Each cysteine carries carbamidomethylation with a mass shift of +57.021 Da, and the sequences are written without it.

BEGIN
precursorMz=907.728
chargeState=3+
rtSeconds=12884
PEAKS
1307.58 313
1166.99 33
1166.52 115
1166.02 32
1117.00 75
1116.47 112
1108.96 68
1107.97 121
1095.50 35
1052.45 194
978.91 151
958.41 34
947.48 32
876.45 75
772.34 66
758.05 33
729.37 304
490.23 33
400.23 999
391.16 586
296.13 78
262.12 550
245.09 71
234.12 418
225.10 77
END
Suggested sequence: NFEVQFFNLCDPDHWAEGDPQR (prob. 90%)
Monoisotopic mass: 2720.1714 Da | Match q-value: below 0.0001 | Taxon: Pseudomonas putida | Neutral mass: 2720.162 Da
Fragment annotation: 400.23 [y3]; 391.16 [b3]; 262.12 [b2]; 234.12 [a2]; 1307.58 [y11]; 1052.45 [y17++]; 978.91 [y16++]; 1107.97 [y18-NH3++]; 1116.47 [y18++]; 245.09 [b2-NH3]; 772.34 [y7]; 1095.50 [y9]; 490.23 [b4]; 1166.02 [y19++]

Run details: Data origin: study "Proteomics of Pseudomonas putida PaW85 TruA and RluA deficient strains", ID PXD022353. Biological source: Pseudomonas putida KT2440. Conditions of this sample: strain: PaW85 (KT2440 isogenic); material: whole cells; genotype: wild type; medium: M9 glucose + casamino acids; time: mid-log phase. Proteins were proteolysed with trypsin. Instrument for these spectra: LTQ Orbitrap XL.